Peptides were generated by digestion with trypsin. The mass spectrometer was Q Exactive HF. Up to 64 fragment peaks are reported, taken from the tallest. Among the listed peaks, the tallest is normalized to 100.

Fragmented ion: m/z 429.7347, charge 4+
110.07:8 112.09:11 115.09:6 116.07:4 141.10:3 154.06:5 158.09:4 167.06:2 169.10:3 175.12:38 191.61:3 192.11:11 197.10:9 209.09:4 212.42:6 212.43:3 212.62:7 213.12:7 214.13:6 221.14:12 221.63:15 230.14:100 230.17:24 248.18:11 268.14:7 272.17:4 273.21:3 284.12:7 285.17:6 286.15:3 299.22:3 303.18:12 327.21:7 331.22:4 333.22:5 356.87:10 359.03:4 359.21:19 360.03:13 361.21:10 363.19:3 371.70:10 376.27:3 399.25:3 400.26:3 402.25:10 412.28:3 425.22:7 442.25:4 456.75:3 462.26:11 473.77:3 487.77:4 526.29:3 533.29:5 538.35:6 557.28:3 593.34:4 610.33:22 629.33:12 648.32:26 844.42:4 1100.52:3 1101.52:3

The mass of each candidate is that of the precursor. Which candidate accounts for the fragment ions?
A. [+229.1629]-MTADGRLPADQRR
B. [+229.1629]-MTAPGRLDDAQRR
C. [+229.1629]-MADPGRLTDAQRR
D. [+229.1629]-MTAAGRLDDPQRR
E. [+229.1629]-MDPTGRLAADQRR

Choice A ([+229.1629]-MTADGRLPADQRR). Series b and y, matched ions: 12 for A, 7 for B, 5 for C, 7 for D and 6 for E.

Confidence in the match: 0.99
Annotated peaks:
y1	175.12
y2	331.22
y3 2+	230.14
y4 3+	192.11
y6 2+	371.70
y9 3+	356.87
b1	361.21
b2	462.26
b3	533.29
b4	648.32
b7 2+	487.77
b10 2+	629.33
y1-NH3	158.09
y3-NH3	442.25
y3-NH3 2+	221.63
y4-NH3	557.28
y6-NH3 2+	363.19
y9-NH3 2+	526.29
b6-NH3	844.42
a1	333.22
int(PA-CO)	141.10
int(PA)	169.10
int(GR)	214.13
int(PAD)	284.12
int(QR)	285.17
int(GRL)	327.21
imm(R-NH3)	112.09
tag ion	230.17